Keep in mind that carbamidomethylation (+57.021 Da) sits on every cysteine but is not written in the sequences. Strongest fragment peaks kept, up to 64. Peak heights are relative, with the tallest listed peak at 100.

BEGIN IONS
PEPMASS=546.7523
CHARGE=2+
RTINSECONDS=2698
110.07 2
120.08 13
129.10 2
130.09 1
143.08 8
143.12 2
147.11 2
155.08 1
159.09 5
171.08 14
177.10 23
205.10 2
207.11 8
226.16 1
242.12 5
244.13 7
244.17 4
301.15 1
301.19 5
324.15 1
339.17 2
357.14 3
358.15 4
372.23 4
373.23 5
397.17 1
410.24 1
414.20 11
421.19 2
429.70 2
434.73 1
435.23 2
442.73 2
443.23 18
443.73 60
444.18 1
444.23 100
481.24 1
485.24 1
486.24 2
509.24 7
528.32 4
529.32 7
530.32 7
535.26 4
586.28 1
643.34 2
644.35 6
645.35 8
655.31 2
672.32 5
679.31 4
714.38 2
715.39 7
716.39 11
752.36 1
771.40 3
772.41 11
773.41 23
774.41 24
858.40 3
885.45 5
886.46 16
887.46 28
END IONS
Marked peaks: 120.08 [F immonium], 207.11 [a2], 159.09 [W immonium], 672.32 [y5], 535.26 [y4], 858.40 [y6], 129.10 [y1-H2O], 147.11 [y1], 421.19 [b3], 429.70 [y6 2+], 110.07 [H immonium], 130.09 [y1-NH3]
Peptide call: SFWHMQEK
Confidence: 55%
Alternatives: none of these (45%)

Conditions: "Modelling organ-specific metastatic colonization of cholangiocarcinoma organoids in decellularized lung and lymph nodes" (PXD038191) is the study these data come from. Species of origin: Homo sapiens. Recorded for this sample: material: decellularized lung tissue. Proteins were proteolysed with trypsin. Spectra from Orbitrap Fusion Lumos, fragmentation method HCD.